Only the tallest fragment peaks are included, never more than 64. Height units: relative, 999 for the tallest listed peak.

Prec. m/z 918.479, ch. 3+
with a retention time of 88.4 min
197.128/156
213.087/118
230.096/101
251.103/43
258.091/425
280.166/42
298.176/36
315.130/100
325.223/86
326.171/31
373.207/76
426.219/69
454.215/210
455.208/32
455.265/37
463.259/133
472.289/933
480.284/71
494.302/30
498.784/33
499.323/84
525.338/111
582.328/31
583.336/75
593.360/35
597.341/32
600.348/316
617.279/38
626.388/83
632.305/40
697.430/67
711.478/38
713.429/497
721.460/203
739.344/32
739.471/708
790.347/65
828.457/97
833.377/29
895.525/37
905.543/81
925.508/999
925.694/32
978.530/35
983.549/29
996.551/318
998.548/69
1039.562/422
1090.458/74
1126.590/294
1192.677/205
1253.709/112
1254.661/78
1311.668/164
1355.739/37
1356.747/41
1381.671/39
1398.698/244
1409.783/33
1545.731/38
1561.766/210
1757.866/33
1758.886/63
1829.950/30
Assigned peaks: 472.289 (y4), 600.348 (y5 +Q), 713.429 (y6 +I), 828.457 (y7 +D), 925.508 (y8 +P), 463.259 (y8^2+), 1039.562 (y9 +N), 1126.590 (y10 +S), 1311.668 (y12 +GQ), 1398.698 (y13 +S), 1561.766 (y14 +Y), 1757.866 (y16 +PV), 325.223 (b3 +KPV), 525.338 (b5 +TV), 626.388 (b6 +T), 739.471 (b7 +I), 996.551 (b9 +PC[Carbamidomethyl]), 498.784 (b9^2+), 1192.677 (b11 +PV), 1355.739 (b12 +Y), 455.265 (y4-NH3), 1381.671 (y13-NH3), 721.460 (b7-H2O), 711.478 (a7), 197.128 (int PV), 213.087 (int PD), 230.096 (int PC[Carbamidomethyl]-CO), 251.103 (int YS), 258.091 (int PC[Carbamidomethyl]), 280.166 (int PVT-H2O), 298.176 (int PVT), 326.171 (int PDI), 454.215 (int PC[Carbamidomethyl]PV), 617.279 (int PC[Carbamidomethyl]PVY), 632.305 (int PVYSGQ), 1356.747 (b12 isotope)
Sequence: KPVTVTIPC[Carbamidomethyl]PVYSGQSNPDIQPSLR [99%]
Chemical formula: C121H197N33O38S; Explained intensity: 83%; Bond coverage: 15 of 24; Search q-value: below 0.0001; Observed mass: 2752.415 Da; Order not fixed by the main ion series: K1-V3, T4-V5, P8-C9, P10-V11, G14-Q15, P22-R25

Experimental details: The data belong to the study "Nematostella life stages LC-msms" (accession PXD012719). The sample is from Nematostella vectensis. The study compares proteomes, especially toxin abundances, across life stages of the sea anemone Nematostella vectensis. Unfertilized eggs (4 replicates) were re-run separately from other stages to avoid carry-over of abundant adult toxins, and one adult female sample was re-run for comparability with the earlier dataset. Protein cleavage by trypsin. Instrument: Q Exactive (fragmentation by HCD).